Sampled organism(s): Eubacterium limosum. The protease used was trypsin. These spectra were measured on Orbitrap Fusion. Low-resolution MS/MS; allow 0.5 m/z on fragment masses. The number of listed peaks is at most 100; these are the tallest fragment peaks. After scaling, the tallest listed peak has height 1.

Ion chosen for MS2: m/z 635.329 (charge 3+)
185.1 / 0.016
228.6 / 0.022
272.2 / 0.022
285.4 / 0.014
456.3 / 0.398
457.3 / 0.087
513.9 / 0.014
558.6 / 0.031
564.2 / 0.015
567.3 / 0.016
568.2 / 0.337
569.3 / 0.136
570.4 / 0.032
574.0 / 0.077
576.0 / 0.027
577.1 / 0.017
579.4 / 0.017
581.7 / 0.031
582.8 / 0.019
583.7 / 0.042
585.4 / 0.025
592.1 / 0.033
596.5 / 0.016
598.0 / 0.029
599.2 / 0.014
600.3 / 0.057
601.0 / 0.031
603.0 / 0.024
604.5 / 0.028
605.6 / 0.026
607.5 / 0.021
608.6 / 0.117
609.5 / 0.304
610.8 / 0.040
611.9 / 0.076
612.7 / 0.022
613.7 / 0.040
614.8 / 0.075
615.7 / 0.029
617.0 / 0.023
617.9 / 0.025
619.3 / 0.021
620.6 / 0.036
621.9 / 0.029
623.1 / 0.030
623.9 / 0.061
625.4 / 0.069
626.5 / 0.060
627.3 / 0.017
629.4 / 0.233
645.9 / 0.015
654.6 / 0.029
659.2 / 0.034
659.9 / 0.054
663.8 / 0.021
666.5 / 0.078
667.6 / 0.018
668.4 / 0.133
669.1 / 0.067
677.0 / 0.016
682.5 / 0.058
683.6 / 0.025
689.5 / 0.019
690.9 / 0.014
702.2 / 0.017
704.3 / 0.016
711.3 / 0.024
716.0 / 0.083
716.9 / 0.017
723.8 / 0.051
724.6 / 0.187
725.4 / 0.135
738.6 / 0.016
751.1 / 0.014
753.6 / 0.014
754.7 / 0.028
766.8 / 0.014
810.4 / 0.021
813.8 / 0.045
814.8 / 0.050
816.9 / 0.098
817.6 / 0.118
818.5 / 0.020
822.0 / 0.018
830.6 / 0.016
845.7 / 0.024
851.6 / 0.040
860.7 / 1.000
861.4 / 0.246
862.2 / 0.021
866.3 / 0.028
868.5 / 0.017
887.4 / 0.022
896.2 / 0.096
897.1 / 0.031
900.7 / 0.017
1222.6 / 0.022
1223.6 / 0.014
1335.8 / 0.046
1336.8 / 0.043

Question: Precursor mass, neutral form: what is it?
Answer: 1902.965 Da, calculated as (m/z − 1.00728) × 3.

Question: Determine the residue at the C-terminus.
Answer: The residue is arginine (R).

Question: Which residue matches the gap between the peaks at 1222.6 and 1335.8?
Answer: Gap of 113.2 observed, consistent with residue mass 113.1 for leucine or isoleucine (L/I).

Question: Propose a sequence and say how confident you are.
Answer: LASWDYYHDALLPLAR (prob. 99%)

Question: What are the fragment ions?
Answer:
272.2: b(3)
456.3: y(4)
457.3: y(4) 13C
611.9: b(10)^2+
629.4: precursor-H2O^3+
666.5: y(11)^2+
668.4: b(11)^2+
682.5: y(6)
683.6: y(6) 13C
716.0: b(12)-H2O^2+
723.8: y(12)^2+
816.9: y(13)^2+
860.7: y(14)^2+
896.2: y(15)^2+
1222.6: b(10)
1223.6: b(10) 13C
1335.8: b(11)
1336.8: b(11) 13C

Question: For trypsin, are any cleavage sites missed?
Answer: Missed sites: 0.